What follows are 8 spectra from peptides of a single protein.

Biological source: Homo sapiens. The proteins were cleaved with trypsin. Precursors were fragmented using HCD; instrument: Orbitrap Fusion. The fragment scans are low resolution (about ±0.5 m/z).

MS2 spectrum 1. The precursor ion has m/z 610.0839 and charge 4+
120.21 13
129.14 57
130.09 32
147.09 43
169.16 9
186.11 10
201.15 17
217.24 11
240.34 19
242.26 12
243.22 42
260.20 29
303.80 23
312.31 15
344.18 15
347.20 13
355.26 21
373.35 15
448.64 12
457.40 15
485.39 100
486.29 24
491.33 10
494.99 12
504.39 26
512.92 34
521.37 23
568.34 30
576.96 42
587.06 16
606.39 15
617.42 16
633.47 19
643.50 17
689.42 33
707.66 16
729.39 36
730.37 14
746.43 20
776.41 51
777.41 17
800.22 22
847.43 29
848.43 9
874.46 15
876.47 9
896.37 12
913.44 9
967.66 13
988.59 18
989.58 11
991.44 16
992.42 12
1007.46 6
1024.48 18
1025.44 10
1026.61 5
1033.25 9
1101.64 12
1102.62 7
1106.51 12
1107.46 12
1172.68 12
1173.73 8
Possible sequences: {"KELHDSEGQQLALNKEIMILK": 0.99}
Peak assignments: 129.14 y1-H2O | 147.09 y1 | 186.11 b3++ | 243.22 y2-NH3 | 260.20 y2 | 312.31 b5++ | 355.26 y3-H2O | 373.35 y3 | 448.64 b8++ | 494.99 y8++ | 504.39 y4 | 512.92 b9++ | 576.96 b10++ | 587.06 y10++ | 617.42 y5 | 633.47 b11++ | 643.50 y11++ | 689.42 b18+++ | 707.66 y12++ | 729.39 y6-NH3 | 730.37 y6-NH3 13C | 746.43 y6 | 800.22 y14++ | 874.46 y7 | 896.37 b8 | 967.66 b17++ | 988.59 y8 | 989.58 y8 13C | 1007.46 b9-NH3 | 1024.48 b9 | 1025.44 b9 13C | 1033.25 b18++ | 1101.64 y9 | 1102.62 y9 13C | 1172.68 y10 | 1173.73 y10 13C

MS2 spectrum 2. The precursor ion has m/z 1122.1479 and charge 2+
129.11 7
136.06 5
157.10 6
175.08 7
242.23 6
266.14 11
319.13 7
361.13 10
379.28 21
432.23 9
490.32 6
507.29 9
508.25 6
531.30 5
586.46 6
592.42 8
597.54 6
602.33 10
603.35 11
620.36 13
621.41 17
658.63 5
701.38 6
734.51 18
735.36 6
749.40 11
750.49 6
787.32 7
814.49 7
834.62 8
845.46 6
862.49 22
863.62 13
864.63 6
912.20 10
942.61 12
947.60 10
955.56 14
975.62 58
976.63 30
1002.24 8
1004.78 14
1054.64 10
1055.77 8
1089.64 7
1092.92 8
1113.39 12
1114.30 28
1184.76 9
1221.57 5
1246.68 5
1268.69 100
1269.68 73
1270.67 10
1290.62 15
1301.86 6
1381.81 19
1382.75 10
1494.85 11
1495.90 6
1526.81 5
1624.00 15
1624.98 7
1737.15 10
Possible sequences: {"KIHQIELIPNDQLVAVISGR": 0.99}
Peak assignments: 157.10 y1-H2O | 175.08 y1 | 242.23 b2 | 319.13 y3 | 361.13 b3-H2O | 379.28 b3 | 432.23 y4 | 490.32 b4-NH3 | 507.29 b4 | 531.30 y5 | 586.46 y11++ | 592.42 a5 | 602.33 y6 | 603.35 b5-NH3 | 620.36 b5 | 701.38 y7 | 749.40 b6 | 750.49 b6 13C | 814.49 y8 | 834.62 a7 | 845.46 b7-NH3 | 862.49 b7 | 863.62 b7 13C | 942.61 y9 | 947.60 a8 | 975.62 b8 | 976.63 b8 13C | 1054.64 b9-H2O | 1055.77 b9-H2O 13C | 1113.39 prec-H2O++ | 1268.69 y12 | 1269.68 y12 13C | 1301.86 b11 | 1381.81 y13 | 1382.75 y13 13C | 1494.85 y14 | 1495.90 y14 13C | 1624.00 y15 | 1737.15 y16

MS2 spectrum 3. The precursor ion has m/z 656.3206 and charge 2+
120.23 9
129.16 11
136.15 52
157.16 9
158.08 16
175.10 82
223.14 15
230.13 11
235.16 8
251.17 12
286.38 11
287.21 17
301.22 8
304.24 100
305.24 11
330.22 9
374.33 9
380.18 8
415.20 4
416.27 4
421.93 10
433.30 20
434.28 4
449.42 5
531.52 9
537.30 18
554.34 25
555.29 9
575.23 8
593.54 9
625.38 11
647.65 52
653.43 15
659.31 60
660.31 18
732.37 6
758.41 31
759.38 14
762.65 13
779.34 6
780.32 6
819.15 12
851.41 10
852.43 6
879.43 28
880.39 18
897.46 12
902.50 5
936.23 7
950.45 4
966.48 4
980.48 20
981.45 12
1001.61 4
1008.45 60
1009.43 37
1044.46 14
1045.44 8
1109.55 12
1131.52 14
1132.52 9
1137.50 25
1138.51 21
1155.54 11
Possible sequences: {"YSFRVPEEER": 0.99}
Peak assignments: 120.23 Imm-F | 157.16 y1-H2O | 158.08 y1-NH3 | 175.10 y1 | 223.14 a2 | 251.17 b2 | 287.21 y2-NH3 | 304.24 y2 | 330.22 y5++ | 380.18 b3-H2O | 415.20 y3-H2O | 433.30 y3 | 434.28 y3 13C | 531.52 y8++ | 537.30 b4-NH3 | 554.34 b4 | 555.29 b4 13C | 625.38 a5 | 647.65 prec-H2O++ | 653.43 b5 | 659.31 y5 | 660.31 y5 13C | 732.37 b6-H2O | 758.41 y6 | 759.38 y6 13C | 879.43 b7 | 880.39 b7 13C | 897.46 y7-NH3 | 980.48 a8 | 1008.45 b8 | 1009.43 b8 13C | 1109.55 a9 | 1131.52 y9-NH3 | 1132.52 y9-NH3 13C | 1137.50 b9 | 1138.51 b9 13C

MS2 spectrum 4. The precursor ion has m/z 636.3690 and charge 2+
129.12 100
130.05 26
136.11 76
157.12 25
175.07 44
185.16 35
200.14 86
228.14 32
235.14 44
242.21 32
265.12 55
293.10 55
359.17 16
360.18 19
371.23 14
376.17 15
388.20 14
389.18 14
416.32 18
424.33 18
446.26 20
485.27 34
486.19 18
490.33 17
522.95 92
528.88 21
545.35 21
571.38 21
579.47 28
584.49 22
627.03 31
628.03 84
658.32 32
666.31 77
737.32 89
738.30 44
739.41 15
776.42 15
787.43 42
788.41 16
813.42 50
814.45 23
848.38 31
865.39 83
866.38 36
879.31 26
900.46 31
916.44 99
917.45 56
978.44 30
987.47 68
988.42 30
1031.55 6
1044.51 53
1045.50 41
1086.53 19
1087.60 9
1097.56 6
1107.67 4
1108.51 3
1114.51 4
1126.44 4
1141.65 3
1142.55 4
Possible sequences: {"NLKEEIEKLR": 0.99}
Peak assignments: 157.12 y1-H2O | 175.07 y1 | 200.14 a2 | 228.14 b2 | 416.32 y3 | 485.27 b4 | 522.95 y8++ | 545.35 y4 | 579.47 y9++ | 658.32 y5 | 787.43 y6 | 788.41 y6 13C | 916.44 y7 | 917.45 y7 13C | 1044.51 y8 | 1045.50 y8 13C | 1097.56 b9

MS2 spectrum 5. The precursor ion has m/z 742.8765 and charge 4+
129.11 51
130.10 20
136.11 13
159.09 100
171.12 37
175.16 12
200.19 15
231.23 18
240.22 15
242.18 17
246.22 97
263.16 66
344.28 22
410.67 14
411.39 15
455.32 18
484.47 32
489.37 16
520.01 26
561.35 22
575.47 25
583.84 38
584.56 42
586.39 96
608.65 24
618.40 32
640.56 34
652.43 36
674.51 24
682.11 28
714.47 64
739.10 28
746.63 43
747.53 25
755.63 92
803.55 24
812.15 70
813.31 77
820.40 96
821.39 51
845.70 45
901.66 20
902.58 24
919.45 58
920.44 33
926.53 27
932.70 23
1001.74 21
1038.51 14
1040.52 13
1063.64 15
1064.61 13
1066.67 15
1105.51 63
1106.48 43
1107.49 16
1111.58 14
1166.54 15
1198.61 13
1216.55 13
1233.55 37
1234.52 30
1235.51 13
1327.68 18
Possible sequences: {"KESVAHWEAQITEIIQWVSDEKDAR": 0.99}
Peak assignments: 159.09 Imm-W | 175.16 y1 | 240.22 b2-H2O | 246.22 y2 | 484.47 b8++ | 489.37 y4 | 520.01 b9++ | 583.84 b10++ | 618.40 y5 | 640.56 b11++ | 652.43 b6 | 682.11 b12-H2O++ | 755.63 b13++ | 812.15 b14++ | 820.40 y7 | 821.39 y7 13C | 845.70 y14++ | 919.45 y8 | 920.44 y8 13C | 932.70 b16++ | 1001.74 y17++ | 1038.51 b9 | 1105.51 y9 | 1106.48 y9 13C | 1166.54 b10 | 1216.55 y10-NH3 | 1233.55 y10 | 1234.52 y10 13C

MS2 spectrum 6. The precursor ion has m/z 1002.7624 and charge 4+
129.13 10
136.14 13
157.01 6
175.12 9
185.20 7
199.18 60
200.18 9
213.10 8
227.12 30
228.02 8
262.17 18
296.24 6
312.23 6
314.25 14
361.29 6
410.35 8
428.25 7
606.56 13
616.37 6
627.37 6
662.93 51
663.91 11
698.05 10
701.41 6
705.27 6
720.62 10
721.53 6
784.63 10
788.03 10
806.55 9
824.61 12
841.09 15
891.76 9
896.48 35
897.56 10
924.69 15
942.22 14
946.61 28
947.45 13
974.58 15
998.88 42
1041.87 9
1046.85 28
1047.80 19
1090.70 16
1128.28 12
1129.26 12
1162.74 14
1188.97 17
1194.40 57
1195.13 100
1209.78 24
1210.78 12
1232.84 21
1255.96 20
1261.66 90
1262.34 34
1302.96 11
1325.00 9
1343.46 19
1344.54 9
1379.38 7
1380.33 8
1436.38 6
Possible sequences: {"LISNPTNFNHIAHMGPGDGIQILKDLPMNPRPQESR": 0.99}
Peak assignments: 157.01 y1-H2O | 175.12 y1 | 199.18 a2 | 227.12 b2 | 262.17 y2 | 296.24 b3-H2O | 314.25 b3 | 410.35 b4-H2O | 428.25 b4 | 606.56 y10++ | 616.37 y5 | 662.93 y11++ | 720.62 y12++ | 784.63 y13++ | 788.03 y21+++ | 824.61 b15++ | 841.09 y14++ | 896.48 y24+++ | 1046.85 y18++ | 1128.28 y30+++ | 1194.40 y32+++ | 1209.78 y22++ | 1261.66 y34+++ | 1379.38 y25++

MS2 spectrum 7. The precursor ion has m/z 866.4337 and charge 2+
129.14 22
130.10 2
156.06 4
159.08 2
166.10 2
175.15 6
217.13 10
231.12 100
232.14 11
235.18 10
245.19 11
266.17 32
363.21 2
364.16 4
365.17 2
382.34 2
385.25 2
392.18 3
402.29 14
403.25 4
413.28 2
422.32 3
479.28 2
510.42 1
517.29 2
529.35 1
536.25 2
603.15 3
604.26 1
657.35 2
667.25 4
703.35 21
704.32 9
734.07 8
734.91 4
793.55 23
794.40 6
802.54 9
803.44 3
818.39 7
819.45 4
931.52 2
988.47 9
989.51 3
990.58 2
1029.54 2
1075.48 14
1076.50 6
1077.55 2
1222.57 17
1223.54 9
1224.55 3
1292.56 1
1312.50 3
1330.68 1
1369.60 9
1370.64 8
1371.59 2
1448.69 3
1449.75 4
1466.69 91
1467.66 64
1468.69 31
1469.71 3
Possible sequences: {"KHPFFSGIDWDNIR": 0.99}
Peak assignments: 159.08 Imm-W | 175.15 y1 | 266.17 b2 | 363.21 b3 | 385.25 y3-NH3 | 402.29 y3 | 403.25 y3 13C | 517.29 y4 | 657.35 b5 | 703.35 y5 | 704.32 y5 13C | 734.07 y12++ | 793.55 y13-H2O++ | 802.54 y13++ | 818.39 y6 | 819.45 y6 13C | 988.47 y8 | 989.51 y8 13C | 1029.54 b9 | 1075.48 y9 | 1076.50 y9 13C | 1222.57 y10 | 1223.54 y10 13C | 1312.50 b11-H2O | 1330.68 b11 | 1369.60 y11 | 1370.64 y11 13C | 1448.69 y12-H2O | 1449.75 y12-NH3 | 1466.69 y12 | 1467.66 y12 13C

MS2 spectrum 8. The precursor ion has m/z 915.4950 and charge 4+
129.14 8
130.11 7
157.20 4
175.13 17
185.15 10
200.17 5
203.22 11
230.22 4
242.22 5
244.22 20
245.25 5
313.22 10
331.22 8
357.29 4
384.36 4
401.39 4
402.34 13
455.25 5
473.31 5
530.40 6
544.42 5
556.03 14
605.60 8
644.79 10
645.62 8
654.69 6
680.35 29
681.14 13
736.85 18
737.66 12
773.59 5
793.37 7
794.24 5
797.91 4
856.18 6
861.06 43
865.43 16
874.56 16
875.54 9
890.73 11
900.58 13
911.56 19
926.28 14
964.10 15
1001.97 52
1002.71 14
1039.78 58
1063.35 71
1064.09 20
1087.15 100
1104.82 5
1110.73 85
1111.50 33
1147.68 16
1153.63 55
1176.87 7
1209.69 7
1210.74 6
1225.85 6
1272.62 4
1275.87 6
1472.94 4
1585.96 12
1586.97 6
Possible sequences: {"TTQAAAIIDHERIALGNEEGLFVVHVTKDEIIR": 0.99}
Peak assignments: 157.20 y1-H2O | 175.13 y1 or a2 | 185.15 b2-H2O | 203.22 b2 | 313.22 b3-H2O | 331.22 b3 | 401.39 y3 | 402.34 b4 | 455.25 b5-H2O | 473.31 b5 | 530.40 y4 | 544.42 b6 | 556.03 y9++ | 605.60 y10++ | 773.59 y6 | 874.56 y7 | 875.54 y7 13C | 964.10 y25+++ | 1001.97 y26+++ | 1063.35 y28+++ | 1110.73 y9 | 1176.87 y21++ | 1209.69 y10 | 1210.74 y10 13C | 1225.85 b23++

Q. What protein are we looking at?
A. Serine/threonine-protein kinase MRCK alpha (CDC42BPA, Q5VT25).